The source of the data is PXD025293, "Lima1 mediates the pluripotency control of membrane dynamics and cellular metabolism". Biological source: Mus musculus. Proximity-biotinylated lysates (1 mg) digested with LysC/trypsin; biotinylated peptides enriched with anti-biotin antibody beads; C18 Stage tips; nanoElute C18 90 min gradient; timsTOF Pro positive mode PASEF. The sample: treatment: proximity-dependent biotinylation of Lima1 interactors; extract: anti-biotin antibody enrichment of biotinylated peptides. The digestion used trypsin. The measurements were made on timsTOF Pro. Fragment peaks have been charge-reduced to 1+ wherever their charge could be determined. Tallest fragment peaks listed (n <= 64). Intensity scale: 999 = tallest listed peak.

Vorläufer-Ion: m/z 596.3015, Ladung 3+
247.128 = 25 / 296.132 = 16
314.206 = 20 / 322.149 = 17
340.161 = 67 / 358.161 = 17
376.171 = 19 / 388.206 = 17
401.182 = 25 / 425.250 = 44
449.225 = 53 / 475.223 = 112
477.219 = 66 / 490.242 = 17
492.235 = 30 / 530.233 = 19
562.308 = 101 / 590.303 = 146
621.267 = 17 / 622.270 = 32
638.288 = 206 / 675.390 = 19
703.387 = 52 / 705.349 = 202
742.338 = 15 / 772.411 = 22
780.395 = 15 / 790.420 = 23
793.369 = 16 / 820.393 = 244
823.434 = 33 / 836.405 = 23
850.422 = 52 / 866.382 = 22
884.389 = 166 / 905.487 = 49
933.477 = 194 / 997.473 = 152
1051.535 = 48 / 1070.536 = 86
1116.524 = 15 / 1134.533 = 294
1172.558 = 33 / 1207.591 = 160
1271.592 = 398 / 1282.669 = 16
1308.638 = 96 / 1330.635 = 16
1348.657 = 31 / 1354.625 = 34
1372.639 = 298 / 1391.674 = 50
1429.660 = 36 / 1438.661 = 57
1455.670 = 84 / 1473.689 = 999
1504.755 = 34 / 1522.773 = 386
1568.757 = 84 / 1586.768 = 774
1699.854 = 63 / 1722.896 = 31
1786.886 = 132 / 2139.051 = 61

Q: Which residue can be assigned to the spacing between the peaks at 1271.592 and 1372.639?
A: Peak-to-peak difference 101.047; matches threonine (T), residue mass 101.048.

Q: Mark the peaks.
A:
| m/z | ion |
|---|---|
| 314.206 | b3 |
| 322.149 | int(TTH-H2O) |
| 340.161 | int(TTH) |
| 358.161 | int(THH-H2O) |
| 376.171 | int(THH) |
| 388.206 | int(HHL) |
| 475.223 | y4 |
| 477.219 | int(TTHH) |
| 621.267 | y5-NH3 |
| 638.288 | y5 |
| 772.411 | b7-H2O |
| 790.420 | b7 |
| 820.393 | y7-CH4SO |
| 850.422 | y14^2 |
| 866.382 | y7-H2O |
| 884.389 | y7 |
| 933.477 | y8-CH4SO |
| 997.473 | y8 |
| 1070.536 | y9-CH4SO |
| 1116.524 | y9-H2O |
| 1134.533 | y9 |
| 1207.591 | y10-CH4SO |
| 1271.592 | y10 |
| 1308.638 | y11-CH4SO |
| 1354.625 | y11-H2O |
| 1372.639 | y11 |
| 1455.670 | y12-H2O |
| 1473.689 | y12 |
| 1522.773 | y13-CH4SO |
| 1568.757 | y13-H2O |
| 1586.768 | y13 |
| 1699.854 | y14 |
| 1786.886 | precursor |

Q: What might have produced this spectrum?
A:
1) SLITTHHLM(+15.99)VYGNER 0.99